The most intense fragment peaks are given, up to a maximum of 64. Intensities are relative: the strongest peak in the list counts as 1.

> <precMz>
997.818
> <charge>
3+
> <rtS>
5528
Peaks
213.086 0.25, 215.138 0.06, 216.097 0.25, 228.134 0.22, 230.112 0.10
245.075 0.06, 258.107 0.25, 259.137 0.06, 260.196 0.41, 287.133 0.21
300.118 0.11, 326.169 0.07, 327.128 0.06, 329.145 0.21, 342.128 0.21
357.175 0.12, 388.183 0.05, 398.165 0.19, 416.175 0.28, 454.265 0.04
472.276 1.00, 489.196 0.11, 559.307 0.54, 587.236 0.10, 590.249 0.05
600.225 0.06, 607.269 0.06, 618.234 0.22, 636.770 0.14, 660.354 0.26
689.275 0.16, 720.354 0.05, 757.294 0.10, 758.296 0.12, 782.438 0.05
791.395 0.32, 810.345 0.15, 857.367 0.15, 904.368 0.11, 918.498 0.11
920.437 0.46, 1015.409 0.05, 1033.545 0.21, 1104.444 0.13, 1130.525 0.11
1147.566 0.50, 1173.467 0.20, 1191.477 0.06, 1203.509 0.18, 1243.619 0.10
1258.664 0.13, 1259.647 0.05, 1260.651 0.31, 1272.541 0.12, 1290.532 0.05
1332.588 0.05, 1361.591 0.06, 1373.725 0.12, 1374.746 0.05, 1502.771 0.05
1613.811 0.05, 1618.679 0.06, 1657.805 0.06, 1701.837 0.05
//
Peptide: SAGAEPDEFEASVAQELLNLEMTSPDLK
P(correct): 90%
Mods: none | Intensity explained: 81% | Bonds covered: 19 of 27 | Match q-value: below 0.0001 | Taxon: Phaeodactylum tricornutum | Neutral mass: 2990.432 Da | Residues the ladder does not order: S1-G3, P6-E8, E10-A11, N19-L20, P25-D26, L27-K28
Assignments: 213.086 -> int(PD), 216.097 -> b3, 228.134 -> int(LN), 230.112 -> int(QE-CO), 245.075 -> int(DE), 258.107 -> int(QE), 259.137 -> a4, 260.196 -> y2, 287.133 -> b4, 300.118 -> int(SPD), 326.169 -> int(PDL), 329.145 -> int(AQE), 342.128 -> int(EPD), 357.175 -> int(NLE), 388.183 -> a5, 398.165 -> b5-H2O, 416.175 -> b5, 454.265 -> y4-H2O, 472.276 -> y4, 489.196 -> int(PDEF), 559.307 -> y5, 618.234 -> int(PDEFE), 660.354 -> y6, 689.275 -> int(PDEFEA), 757.294 -> b8, 791.395 -> y7, 904.368 -> b9, 920.437 -> y8, 1104.444 -> b11, 1130.525 -> y10-NH3, 1147.566 -> y10, 1173.467 -> b12-H2O, 1191.477 -> b12, 1243.619 -> y11-NH3, 1260.651 -> y11, 1272.541 -> b13-H2O, 1290.532 -> b13, 1361.591 -> b14, 1373.725 -> y12, 1502.771 -> y13, 1613.811 -> y14-NH3, 1618.679 -> b16

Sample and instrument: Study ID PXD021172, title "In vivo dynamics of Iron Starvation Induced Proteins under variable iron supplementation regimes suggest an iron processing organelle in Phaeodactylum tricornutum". Sample source (organism): Phaeodactylum tricornutum. The proteins underwent trypsin digestion. For these measurements the instrument was Q Exactive Plus.